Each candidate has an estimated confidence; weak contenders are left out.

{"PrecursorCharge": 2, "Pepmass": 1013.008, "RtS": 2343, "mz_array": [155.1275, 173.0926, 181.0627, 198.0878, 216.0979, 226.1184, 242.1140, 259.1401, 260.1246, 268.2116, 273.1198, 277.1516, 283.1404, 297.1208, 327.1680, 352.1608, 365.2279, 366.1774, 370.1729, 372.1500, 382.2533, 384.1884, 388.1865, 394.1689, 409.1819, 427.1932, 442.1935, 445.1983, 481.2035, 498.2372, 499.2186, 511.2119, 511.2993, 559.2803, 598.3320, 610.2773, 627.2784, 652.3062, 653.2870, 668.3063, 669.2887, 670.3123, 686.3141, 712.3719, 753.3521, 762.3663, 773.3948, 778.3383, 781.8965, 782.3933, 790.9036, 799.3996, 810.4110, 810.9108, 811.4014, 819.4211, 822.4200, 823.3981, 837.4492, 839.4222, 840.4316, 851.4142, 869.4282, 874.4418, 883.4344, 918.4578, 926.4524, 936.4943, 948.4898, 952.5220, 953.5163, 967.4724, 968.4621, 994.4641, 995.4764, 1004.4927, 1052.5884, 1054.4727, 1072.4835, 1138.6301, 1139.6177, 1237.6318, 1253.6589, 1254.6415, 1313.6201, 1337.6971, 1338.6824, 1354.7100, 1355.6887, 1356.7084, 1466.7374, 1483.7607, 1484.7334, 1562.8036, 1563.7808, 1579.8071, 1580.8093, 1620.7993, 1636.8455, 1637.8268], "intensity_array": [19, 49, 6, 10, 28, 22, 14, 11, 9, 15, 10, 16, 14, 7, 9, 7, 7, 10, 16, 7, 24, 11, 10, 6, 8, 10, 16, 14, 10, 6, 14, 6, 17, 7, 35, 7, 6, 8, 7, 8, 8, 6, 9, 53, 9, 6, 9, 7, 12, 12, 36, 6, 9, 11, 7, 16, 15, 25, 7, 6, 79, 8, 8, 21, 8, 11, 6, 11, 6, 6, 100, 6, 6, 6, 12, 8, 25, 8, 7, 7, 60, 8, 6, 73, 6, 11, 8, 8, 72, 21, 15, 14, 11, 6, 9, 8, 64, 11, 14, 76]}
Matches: {"TASQGPQTDSVIQNSENIK(+8)": 0.99}
Modifications: a heavy SILAC label on K19; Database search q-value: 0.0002; Taxon: Homo sapiens; Precursor neutral mass: 2024.001 Da; Stretches of unproven order: T1-A2
Labelled peaks: 155.1275 = y1 | 173.0926 = b2 | 198.0878 = internal SQ-H2O | 216.0979 = internal SQ | 226.1184 = internal PQ | 242.1140 = b3-H2O | 260.1246 = b3 | 268.2116 = y2 | 273.1198 = internal SQG | 283.1404 = internal QGP | 327.1680 = internal PQT | 365.2279 = y3-NH3 | 370.1729 = b4-H2O | 382.2533 = y3 | 384.1884 = internal GPQT | 388.1865 = b4 | 427.1932 = b5-H2O | 442.1935 = internal PQTD | 445.1983 = b5 | 511.2993 = y4 | 598.3320 = y5 | 652.3062 = b7-H2O | 653.2870 = b7-NH3 | 670.3123 = b7 | 712.3719 = y6 | 753.3521 = b8-H2O | 781.8965 = y14-H2O²⁺ | 782.3933 = y14-NH3²⁺ | 790.9036 = y14²⁺ | 810.4110 = y15-H2O²⁺ | 810.9108 = y15-NH3²⁺ | 819.4211 = y15²⁺ | 822.4200 = y7-H2O | 823.3981 = y7-NH3 | 840.4316 = y7 | 874.4418 = y16-H2O²⁺ | 883.4344 = y16²⁺ | 918.4578 = y17-NH3²⁺ | 936.4943 = y8-NH3 | 953.5163 = y8 | 1004.4927 = parent-NH3²⁺ | 1052.5884 = y9 | 1054.4727 = b11-H2O | 1072.4835 = b11 | 1139.6177 = y10 | 1237.6318 = y11-NH3 | 1254.6415 = y11 | 1313.6201 = b13 | 1337.6971 = y12-H2O | 1338.6824 = y12-NH3 | 1355.6887 = y12 | 1466.7374 = y13-NH3 | 1483.7607 = y13 | 1562.8036 = y14-H2O | 1563.7808 = y14-NH3 | 1580.8093 = y14 | 1620.7993 = y15-NH3 | 1637.8268 = y15

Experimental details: Taxonomy: Homo sapiens. Experimental condition: strain: HAP1; material: cells; dose: 5 µM; time: 4 hours; extract: diGly (ubiquitin remnant) peptide enrichment. Digest: trypsin. Spectra were acquired by HCD fragmentation; the instrument was Q Exactive Plus.